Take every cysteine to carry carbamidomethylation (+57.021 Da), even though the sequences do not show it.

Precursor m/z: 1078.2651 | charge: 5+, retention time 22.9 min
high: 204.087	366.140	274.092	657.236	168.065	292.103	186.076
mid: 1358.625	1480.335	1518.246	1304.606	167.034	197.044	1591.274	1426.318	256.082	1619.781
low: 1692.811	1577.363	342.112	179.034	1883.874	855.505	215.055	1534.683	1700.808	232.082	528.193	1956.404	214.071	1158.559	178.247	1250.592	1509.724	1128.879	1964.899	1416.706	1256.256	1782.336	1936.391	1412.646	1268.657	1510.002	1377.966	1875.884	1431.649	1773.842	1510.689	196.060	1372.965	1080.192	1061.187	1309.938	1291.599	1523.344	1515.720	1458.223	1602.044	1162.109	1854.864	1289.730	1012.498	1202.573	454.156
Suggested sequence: unassigned
Neutral mass: 5386.289 Da

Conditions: The sample is from Homo sapiens. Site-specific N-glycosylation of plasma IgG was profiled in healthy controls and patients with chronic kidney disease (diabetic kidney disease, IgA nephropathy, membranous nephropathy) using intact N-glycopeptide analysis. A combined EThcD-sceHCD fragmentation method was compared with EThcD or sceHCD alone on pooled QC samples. Conditions of this sample: material: blood plasma IgG; clinical group: healthy control. For digestion, trypsin was used. These are HCD spectra acquired on Orbitrap Fusion Lumos.